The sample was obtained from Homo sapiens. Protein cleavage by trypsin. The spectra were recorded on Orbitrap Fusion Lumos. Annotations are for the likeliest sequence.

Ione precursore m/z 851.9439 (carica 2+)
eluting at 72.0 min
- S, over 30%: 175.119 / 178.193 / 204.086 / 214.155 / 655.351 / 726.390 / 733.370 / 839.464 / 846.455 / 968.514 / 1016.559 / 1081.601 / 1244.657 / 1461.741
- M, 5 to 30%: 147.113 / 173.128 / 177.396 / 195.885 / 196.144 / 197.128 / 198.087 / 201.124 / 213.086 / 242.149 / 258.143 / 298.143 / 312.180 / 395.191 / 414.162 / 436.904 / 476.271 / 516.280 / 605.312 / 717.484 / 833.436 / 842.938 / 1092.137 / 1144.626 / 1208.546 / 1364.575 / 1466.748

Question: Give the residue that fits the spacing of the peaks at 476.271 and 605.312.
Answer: Subtraction gives 129.041, which matches the residue mass of glutamate (E) (129.043).

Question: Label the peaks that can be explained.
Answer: {"y1": 147.113, "a2": 214.155, "b2": 242.149, "y2-18": 258.143, "y4": 476.271, "y5": 605.312, "y6": 733.370, "precursor-18(2+)": 842.938, "y7": 846.455, "y9": 1016.559, "y10": 1144.626, "y13": 1461.741}

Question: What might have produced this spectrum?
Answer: QLSTEQAVLQESLEK
Certainty: 0.99

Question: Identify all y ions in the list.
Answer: y1, y4, y5, y6, y7, y9, y10 and y13.